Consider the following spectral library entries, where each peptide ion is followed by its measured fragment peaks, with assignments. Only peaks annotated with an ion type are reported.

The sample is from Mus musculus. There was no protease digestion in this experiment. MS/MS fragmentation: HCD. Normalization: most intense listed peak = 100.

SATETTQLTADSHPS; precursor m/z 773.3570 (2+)
101.072	16	imm Q
102.056	26	imm E
110.072	42	imm H
131.082	35	a2+
159.077	58	b2+
185.092	17	y2-H2O+
203.103	88	y2+
213.087	36	internal TE-H2O
215.139	85	internal LT
225.098	20	internal SH
231.098	51	internal TE
242.114	47	b3-H2O+
260.124	39	b3+
314.135	19	internal TET-H2O
332.146	23	internal TET
340.126	17	internal DSH
340.162	20	y3+
371.157	47	b4-H2O+
389.167	16	b4+
427.194	34	y4+
472.204	27	b5-H2O+
490.215	14	b5+
542.222	37	y5+
573.252	30	b6-H2O+
613.258	46	y6+
714.306	96	y7+
764.349	15	p-H2O++
815.377	18	b8-NH3+
827.390	73	y8+
832.405	100	b8+
937.437	14	y9-H2O+
938.421	20	y9-NH3+
955.449	47	y9+
1056.497	68	y10+
1157.545	63	y11+
1286.588	23	y12+
Reliability: 99%

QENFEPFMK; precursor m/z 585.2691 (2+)
104.053	12	imm M
120.081	36	imm F
129.103	27	y1-H2O+
130.087	23	y1-NH3+
147.113	41	y1+
217.134	13	internal PF-CO
230.114	18	a2+
234.124	13	internal NF-CO
240.098	19	b2-H2O+
241.082	34	b2-NH3+
245.129	29	internal PF
258.109	12	b2+
260.143	8	y2-H2O+
262.119	6	internal NF
277.119	8	internal FE
278.154	49	y2+
354.141	8	b3-H2O+
355.125	52	b3-NH3+
376.169	11	internal PFM
391.161	5	internal ENF
425.222	13	y3+
501.210	7	b4-H2O+
502.194	11	b4-NH3+
522.275	100	y4+
576.264	47	p-H2O++
630.252	25	b5-H2O+
633.307	22	y5-H2O+
651.318	15	y5+
798.386	12	y6+
874.374	13	b7-H2O+
895.403	4	y7-NH3+
912.429	17	y7+
Reliability: 99%